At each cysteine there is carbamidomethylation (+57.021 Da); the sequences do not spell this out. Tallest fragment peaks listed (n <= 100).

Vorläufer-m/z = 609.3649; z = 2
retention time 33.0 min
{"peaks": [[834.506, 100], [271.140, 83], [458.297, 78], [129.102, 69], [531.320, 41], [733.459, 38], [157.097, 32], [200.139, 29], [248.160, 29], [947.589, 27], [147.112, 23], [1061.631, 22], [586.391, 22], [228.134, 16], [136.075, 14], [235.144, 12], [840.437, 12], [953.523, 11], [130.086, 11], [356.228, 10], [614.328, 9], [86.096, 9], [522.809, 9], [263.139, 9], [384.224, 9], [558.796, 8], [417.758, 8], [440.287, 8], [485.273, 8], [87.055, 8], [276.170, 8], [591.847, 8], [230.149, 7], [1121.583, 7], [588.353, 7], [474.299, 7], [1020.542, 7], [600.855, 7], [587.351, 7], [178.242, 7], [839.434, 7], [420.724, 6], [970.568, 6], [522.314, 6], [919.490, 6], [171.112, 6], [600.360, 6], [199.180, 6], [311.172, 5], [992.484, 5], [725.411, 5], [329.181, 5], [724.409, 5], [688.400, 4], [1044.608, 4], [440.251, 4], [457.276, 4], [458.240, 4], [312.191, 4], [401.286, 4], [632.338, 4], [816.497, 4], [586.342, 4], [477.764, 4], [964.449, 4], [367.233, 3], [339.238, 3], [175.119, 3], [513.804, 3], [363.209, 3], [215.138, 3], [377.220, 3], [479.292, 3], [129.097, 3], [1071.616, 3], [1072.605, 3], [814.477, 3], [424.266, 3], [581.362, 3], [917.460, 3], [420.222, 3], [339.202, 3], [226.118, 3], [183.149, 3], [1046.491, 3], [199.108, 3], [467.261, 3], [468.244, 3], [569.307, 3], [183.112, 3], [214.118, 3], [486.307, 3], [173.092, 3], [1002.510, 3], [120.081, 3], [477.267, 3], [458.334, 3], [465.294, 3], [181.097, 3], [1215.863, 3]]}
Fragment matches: 147.112 [y1], 248.160 [y2], 458.297 [y4], 586.391 [y5], 733.459 [y6], 367.233 [y6^2+], 834.506 [y7], 417.758 [y7^2+], 947.589 [y8], 474.299 [y8^2+], 1061.631 [y9], 531.320 [y9^2+], 157.097 [b2], 271.140 [b3], 384.224 [b4], 485.273 [b5], 632.338 [b6], 970.568 [b9], 1071.616 [b10], 130.086 [y1-17], 230.149 [y2-18], 440.287 [y4-18], 816.497 [y7-18], 465.294 [y8-18^2+], 1044.608 [y9-17], 522.314 [y9-18^2+], 522.809 [y9-17^2+], 467.261 [b5-18], 468.244 [b5-17], 614.328 [b6-18], 129.102 [a2], 356.228 [a4], 457.276 [a5], 600.360 [precursor-18^2+], 600.855 [precursor-17^2+], 200.139 [internal NL-28], 214.118 [internal VN], 215.138 [internal LT], 228.134 [internal NL], 276.170 [internal FK], 311.172 [internal NLT-18], 312.191 [internal PIT], 329.181 [internal NLT], 339.238 [internal KPI], 377.220 [internal TFK], 486.307 [internal FKPI], 86.096 [Imm-L/I], 87.055 [Imm-N], 120.081 [Imm-F]
Best hit: GVNLTFKPITK - confident, 99%
Elemental formula: C57H96N14O15
Calculated monoisotopic mass: 1216.7180 Da
Precursor error: -2.2 ppm
Share of listed intensity explained: 76%
Measured neutral mass: 1216.715 Da
Termini: one end was not made by the enzyme

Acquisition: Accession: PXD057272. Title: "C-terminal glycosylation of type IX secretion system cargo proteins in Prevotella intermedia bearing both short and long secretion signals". This sample is of Prevotella intermedia ATCC 25611 = DSM 20706 origin. Recorded for this sample: strain: ATCC 25611; medium: brain-heart infusion and tryptic soy broth with hemin, vitamin K and cysteine; time: 24 h growth. The proteins underwent trypsin digestion. Acquired on Orbitrap Fusion Lumos with HCD.